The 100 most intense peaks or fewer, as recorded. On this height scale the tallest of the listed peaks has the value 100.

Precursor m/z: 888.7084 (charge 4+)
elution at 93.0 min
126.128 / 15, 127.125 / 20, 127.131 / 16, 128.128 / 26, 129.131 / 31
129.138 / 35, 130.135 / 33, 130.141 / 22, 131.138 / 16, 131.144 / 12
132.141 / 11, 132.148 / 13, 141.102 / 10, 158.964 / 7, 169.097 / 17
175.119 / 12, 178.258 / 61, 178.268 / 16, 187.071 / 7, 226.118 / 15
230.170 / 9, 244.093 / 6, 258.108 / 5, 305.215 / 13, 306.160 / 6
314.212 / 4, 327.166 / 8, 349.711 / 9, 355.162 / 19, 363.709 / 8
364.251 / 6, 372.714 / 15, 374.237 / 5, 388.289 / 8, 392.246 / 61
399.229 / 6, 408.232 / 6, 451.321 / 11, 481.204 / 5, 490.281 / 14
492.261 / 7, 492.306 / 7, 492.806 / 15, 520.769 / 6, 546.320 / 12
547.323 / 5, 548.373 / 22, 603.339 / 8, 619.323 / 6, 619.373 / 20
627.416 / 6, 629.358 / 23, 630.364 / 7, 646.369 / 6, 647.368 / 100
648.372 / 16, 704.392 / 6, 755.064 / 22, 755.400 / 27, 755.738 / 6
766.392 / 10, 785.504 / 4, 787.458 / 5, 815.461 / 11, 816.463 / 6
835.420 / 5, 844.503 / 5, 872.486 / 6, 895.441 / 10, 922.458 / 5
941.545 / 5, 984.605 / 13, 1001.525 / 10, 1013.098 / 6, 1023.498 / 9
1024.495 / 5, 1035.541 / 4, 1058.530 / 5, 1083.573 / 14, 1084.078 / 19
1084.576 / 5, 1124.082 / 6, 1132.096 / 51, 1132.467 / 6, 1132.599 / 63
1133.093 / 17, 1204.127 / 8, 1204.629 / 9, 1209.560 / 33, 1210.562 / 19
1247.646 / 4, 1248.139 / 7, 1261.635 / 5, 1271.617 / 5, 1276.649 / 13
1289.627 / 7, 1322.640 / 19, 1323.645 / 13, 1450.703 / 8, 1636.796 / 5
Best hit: (tmtpro)-SPGTPAGEGSGSPPK(tmtpro)WQIGEQEFEALMR - 99%
Modifications: a TMTpro tag on the N-terminus and a TMTpro tag on K15
Molecular formula: C144[13C]14H245N37[15N]4O49S
Calculated monoisotopic mass: 3550.8012 Da
Precursor error: +0.9 ppm
Backbone bonds with an ion: 21 of 27
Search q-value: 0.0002
Stretches of unproven order: P2-G3, P5-A6, G11-S12, P14-K15, G19-E20, A25-L26
Ions assigned:
126.128,reporter
127.125,reporter
127.131,reporter
128.128,reporter
129.131,reporter
129.138,reporter
130.135,reporter
130.141,reporter
131.138,reporter
131.144,reporter
132.141,reporter
132.148,reporter
141.102,int(PA-28)
169.097,int(PA)
175.119,y1
187.071,int(GE)
226.118,int(PAG)
244.093,int(GEG)
258.108,int(EQ)
305.215,cleaved tag
306.160,y2
327.166,int(GTPA)
355.162,int(PAGE)
364.251,a1
392.246,b1
490.281,y4
546.320,b3
547.323,b3 iso1
619.323,y5
619.373,a4
627.416,int(PPK(tmtpro))
629.358,b4-18
630.364,b4-18 iso1
647.368,b4
648.372,b4 iso1
755.064,y16^3
755.400,y16^3 iso1
755.738,y16^3 iso2
766.392,y6
815.461,b6
816.463,b6 iso1
844.503,int(PK(tmtpro)WQ)
872.486,b7
895.441,y7
1001.525,b8
1023.498,y8
1024.495,y8 iso1
1083.573,y15^2
1084.078,y15^2 iso1
1084.576,y15^2 iso2
1132.096,y16^2
1132.599,y16^2 iso1
1133.093,y16^2 iso2
1204.127,y18^2
1204.629,y18^2 iso1
1209.560,y10
1210.562,y10 iso1
1247.646,y19^2
1248.139,y19^2 iso1
1261.635,a12
1271.617,b12-18
1289.627,b12
1322.640,y11
1323.645,y11 iso1
1450.703,y12
1636.796,y13

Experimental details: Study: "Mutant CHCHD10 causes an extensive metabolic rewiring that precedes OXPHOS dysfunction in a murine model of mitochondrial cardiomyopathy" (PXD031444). The sample is from Mus musculus. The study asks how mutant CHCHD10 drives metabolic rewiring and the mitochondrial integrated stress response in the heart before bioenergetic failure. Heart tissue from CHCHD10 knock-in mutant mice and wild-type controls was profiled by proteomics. Sample conditions: material: heart. For digestion, trypsin was used. For these measurements the instrument was Orbitrap Fusion Lumos and fragmentation was done by HCD.